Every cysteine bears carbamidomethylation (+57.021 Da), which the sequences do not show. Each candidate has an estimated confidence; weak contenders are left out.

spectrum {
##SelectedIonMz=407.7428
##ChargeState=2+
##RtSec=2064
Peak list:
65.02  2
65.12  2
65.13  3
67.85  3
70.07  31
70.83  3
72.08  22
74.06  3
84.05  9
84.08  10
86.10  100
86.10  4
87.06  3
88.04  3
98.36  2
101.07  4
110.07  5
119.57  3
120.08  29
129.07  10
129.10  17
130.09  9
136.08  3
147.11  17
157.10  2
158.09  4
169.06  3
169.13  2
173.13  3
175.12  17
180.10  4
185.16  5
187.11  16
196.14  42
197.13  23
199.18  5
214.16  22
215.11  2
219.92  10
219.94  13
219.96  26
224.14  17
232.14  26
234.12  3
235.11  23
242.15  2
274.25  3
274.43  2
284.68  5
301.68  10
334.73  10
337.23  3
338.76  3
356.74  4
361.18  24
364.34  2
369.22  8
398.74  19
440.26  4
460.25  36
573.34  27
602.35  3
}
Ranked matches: {"QIIVEGR": "99%"}
Modified residues: none; Calculated monoisotopic mass: 813.4709 Da; Error: +0.2 ppm; Intensity explained: 45%; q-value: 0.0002; Organism: Drosophila melanogaster; Precursor neutral mass: 813.471 Da
Matched peaks: [(72.08, "V immonium"), (84.05, "E-H2O immonium"), (86.10, "L/I immonium"), (101.07, "a1"), (158.09, "y1-NH3"), (175.12, "y1"), (214.16, "a2"), (215.11, "y2-NH3"), (224.14, "b2-H2O"), (232.14, "y2"), (242.15, "b2"), (361.18, "y3"), (398.74, "precursor-H2O^2"), (460.25, "y4"), (573.34, "y5")]

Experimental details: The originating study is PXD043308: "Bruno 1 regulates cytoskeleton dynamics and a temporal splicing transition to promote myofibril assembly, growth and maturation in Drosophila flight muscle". The origin of the sample is Drosophila melanogaster. Sample details: material: flight muscle. The digest was prepared with trypsin. Instrument and fragmentation method: Q Exactive HF, HCD.